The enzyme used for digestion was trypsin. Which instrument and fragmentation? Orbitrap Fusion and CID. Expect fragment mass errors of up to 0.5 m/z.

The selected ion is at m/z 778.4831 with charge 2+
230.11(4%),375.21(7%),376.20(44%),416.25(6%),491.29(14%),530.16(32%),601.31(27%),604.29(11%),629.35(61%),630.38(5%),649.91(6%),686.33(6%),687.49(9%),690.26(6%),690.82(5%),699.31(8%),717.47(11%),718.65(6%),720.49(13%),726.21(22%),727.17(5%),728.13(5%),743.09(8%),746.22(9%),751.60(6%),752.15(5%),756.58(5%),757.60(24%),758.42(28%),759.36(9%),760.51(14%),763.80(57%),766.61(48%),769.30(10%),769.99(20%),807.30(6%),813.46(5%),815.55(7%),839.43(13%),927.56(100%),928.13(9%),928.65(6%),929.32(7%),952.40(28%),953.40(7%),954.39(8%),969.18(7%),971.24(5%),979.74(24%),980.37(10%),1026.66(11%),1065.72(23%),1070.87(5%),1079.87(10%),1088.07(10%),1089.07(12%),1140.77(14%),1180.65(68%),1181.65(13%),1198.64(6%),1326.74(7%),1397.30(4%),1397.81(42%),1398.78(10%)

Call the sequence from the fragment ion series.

The precursor, m/z 778.4831 with charge state 2+, has neutral mass 1554.952 Da.

y ions read from the C-terminal end; the starting point is water plus a proton (19.018):
y1 376.20: +357.18 = K(+229.16)
y2 491.29: +115.09 = D
y3 604.29: +113.00 = L/I
y4 717.47: +113.18 = L/I
y6 927.56: +210.09 = maybe L/I + P; order not shown
y7 1026.66: +99.10 = V
y8 1140.77: +114.11 = N
Subtract the last y ion from the whole peptide (MH+): 415.19 = maybe W, or A + D, or E + G, or S + V, after taking off the terminal +229.16; order not shown

b ladder, read from the N-terminal end, beginning with a proton (1.007):
b(n) 416.25: +415.24 = maybe W, or A + D, or E + G, or S + V, after taking off the terminal +229.16; order not shown
b(n) 530.16: +113.91 = N
b(n) 629.35: +99.19 = V
b(n) 726.21: +96.86 = P
b(n) 839.43: +113.22 = L/I
b(n) 952.40: +112.97 = L/I
b(n) 1065.72: +113.32 = L/I
b(n) 1180.65: +114.93 = D
Remaining mass between the last b ion and MH+ - H2O: 357.30 = K(+229.16)

Result: <415.24>NVPLLLDK[TMT6plex], incomplete where a mass is shown. Each L may be isoleucine.

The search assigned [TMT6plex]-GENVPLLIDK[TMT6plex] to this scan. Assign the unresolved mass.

415.24 Da is [TMT6plex]-GE, whose residues add up to 415.227.
The peptide's calculated mass is 1554.939 Da.

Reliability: very strong
Matched peaks:
927.56 → y6+
1180.65 → b9+
629.35 → b4+
376.20 → y1+
530.16 → b3+
952.40 → b7+
601.31 → a4+
1065.72 → b8+
726.21 → b5+
491.29 → y2+
1140.77 → y8+
839.43 → b6+
1181.65 → b9+ isotope
604.29 → y3+
1026.66 → y7+
717.47 → y4+
769.30 → precursor-H2O++
699.31 → y4-H2O+
953.40 → b7+ isotope
416.25 → b2+
718.65 → y4+ isotope
630.38 → b4+ isotope
727.17 → b5+ isotope
813.46 → y5-NH3+